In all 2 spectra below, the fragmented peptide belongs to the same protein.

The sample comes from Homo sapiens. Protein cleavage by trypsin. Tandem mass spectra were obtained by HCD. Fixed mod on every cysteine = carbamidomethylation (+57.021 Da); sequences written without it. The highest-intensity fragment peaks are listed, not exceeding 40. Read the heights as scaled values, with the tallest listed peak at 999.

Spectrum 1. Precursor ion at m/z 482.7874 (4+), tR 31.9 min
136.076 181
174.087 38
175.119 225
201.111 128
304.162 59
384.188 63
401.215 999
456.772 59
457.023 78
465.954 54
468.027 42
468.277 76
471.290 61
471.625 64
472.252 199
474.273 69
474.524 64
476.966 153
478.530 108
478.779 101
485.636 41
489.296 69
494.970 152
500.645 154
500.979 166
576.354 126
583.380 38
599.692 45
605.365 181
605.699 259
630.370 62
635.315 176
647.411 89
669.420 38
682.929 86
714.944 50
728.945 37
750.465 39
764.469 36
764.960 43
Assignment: NSVRLVIRKVQYAPER
Estimated confidence: 99%
Annotation:
401.215  y3
605.699  y15+++ iso1
175.119  y1
472.252  y4
605.365  y15+++
136.076  Y immonium
635.315  y5
201.111  y3++
576.354  y14+++
478.530  precursor-NH3++++
478.779  precursor-NH3++++ iso1
647.411  b11++
384.188  y3-NH3
630.370  y10++
304.162  y2
174.087  a2
583.380  b10++
728.945  b12++
764.469  b13++

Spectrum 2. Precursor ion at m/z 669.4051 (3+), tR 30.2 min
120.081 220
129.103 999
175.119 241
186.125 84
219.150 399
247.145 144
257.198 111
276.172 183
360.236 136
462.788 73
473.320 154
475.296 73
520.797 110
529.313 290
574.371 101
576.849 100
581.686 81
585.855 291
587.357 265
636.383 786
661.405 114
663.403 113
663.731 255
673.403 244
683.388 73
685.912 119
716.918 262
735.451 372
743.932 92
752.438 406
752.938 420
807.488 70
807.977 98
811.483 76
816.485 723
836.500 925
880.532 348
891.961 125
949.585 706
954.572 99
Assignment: VFKKASPNGKLTVYLGKR
Estimated confidence: 99%
Annotation:
836.500  y7
636.383  y5
816.485  y15++
949.585  y8
752.938  y14++ iso1
752.438  y14++
219.150  a2
735.451  y6
880.532  y16++
585.855  b11++
529.313  b10++
587.357  y16+++
716.918  y13++
663.731  precursor-NH3+++
673.403  y12++
175.119  y1
120.081  F immonium
276.172  internal FK
473.320  y4
247.145  b2
360.236  y3
685.912  b13++
661.405  b6
663.403  precursor-H2O+++
257.198  internal KK
520.797  b10-NH3++
574.371  b5
576.849  b11-H2O++
807.977  y15-NH3++
186.125  internal GK
475.296  y8++

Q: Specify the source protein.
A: Beta-arrestin-1 (ARRB1, P49407).

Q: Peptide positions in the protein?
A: VFKKASPNGKLTVYLGKR (8-25), NSVRLVIRKVQYAPER (162-177).

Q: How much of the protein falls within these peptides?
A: 34 out of 418 residues (8%).